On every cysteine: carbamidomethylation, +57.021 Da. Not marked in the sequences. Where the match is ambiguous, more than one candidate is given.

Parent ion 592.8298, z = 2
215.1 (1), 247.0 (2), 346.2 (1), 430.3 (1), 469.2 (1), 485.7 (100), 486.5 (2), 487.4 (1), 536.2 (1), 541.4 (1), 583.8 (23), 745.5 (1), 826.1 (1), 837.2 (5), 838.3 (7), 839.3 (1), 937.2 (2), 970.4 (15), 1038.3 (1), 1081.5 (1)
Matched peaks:
485.7  y(8)++
583.8  precursor-H2O++
970.4  y(8)
Peptide candidates:
#1 LTPQQVEELK, 90%
Modifications: none; Chemical formula: C52H89N13O18; Theoretical neutral mass: 1183.6449 Da; Error: +0.2 ppm; Share of listed intensity explained: 81%; Cleavages seen: 1 of 9; Protein: Os05g0432700 protein (Os05g0432700, A0A0P0WMW0); Residues: 97-106; Measured neutral mass: 1183.645 Da; Order not shown by the fragments: L1-T2, P3-K10

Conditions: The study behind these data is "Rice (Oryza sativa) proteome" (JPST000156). This sample is of Oryza sativa origin. Sample conditions: material: undifferentiated cultured cells; extract: tryptic digest; fraction: SCX fraction 2. Digestion protease: trypsin. Spectrometer: LTQ Orbitrap. Expect fragment mass errors of up to 0.5 m/z.